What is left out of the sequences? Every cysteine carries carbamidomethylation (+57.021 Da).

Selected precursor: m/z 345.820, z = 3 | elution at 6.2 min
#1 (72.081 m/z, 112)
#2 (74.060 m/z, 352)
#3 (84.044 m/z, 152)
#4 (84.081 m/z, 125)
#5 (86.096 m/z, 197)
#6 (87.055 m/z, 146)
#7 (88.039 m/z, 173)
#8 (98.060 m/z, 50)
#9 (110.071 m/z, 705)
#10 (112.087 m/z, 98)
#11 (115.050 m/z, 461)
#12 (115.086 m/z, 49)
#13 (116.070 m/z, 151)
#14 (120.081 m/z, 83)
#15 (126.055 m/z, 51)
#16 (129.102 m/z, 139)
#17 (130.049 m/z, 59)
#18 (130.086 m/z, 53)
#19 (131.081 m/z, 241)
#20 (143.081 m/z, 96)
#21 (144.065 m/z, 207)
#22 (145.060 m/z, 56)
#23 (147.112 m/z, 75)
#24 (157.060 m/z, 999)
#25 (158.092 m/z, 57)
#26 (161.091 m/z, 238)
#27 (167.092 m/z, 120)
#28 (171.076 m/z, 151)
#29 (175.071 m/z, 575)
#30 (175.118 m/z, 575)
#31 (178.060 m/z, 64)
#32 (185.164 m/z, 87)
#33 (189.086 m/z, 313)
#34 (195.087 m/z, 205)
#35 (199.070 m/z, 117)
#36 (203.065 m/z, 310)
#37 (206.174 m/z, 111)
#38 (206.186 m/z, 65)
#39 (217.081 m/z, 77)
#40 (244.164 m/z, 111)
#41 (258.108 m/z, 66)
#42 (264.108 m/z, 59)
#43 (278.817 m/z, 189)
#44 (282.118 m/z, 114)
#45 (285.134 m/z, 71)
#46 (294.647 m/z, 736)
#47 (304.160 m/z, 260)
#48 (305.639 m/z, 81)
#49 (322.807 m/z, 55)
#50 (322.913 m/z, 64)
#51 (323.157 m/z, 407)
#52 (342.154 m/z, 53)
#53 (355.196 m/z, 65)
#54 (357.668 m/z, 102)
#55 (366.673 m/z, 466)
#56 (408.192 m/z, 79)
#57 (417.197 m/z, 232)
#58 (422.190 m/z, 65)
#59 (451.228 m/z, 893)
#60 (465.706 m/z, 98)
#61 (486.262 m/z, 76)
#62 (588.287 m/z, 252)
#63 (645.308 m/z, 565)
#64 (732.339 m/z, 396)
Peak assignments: y1+ = 175.118, y2+ = 304.160, y3+ = 451.228, y4+ = 588.287, y4++ = 294.647, y5+ = 645.308, y5++ = 323.157, y6+ = 732.339, y6++ = 366.673, y7++ = 417.197, b2+ = 203.065, y1-NH3+ = 158.092, y6-H2O++ = 357.668, y7-H2O++ = 408.192, y8-H2O++ = 465.706, a2+ = 175.071, SG internal = 145.060, TS-CO internal = 161.091, GH-CO internal = 167.092, TS-H2O internal = 171.076, TS internal = 189.086, GH internal = 195.087, DT-H2O internal = 199.070, DT internal = 217.081, SGH-H2O internal = 264.108, SGH internal = 282.118, HF internal = 285.134, GHF internal = 342.154, T immonium = 74.060, E-H2O immonium = 84.044, D immonium = 88.039, H immonium = 110.071, R-NH3 immonium = 112.087, F immonium = 120.081
Proposed sequence: SDTSGHFER (prob. 99%)
Elemental formula: C42H62N14O17
Monoisotopic mass: 1034.4417 Da
Share of listed intensity explained: 68%
Bond coverage: 7 of 8
Order not shown by the fragments: S1-D2

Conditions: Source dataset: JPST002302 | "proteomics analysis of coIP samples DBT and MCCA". Sample origin: Mus musculus. Sample details: treatment: anti-DBT antibody pull-down. The protein sample was treated with trypsin for digestion. Instrument: Q Exactive, HCD.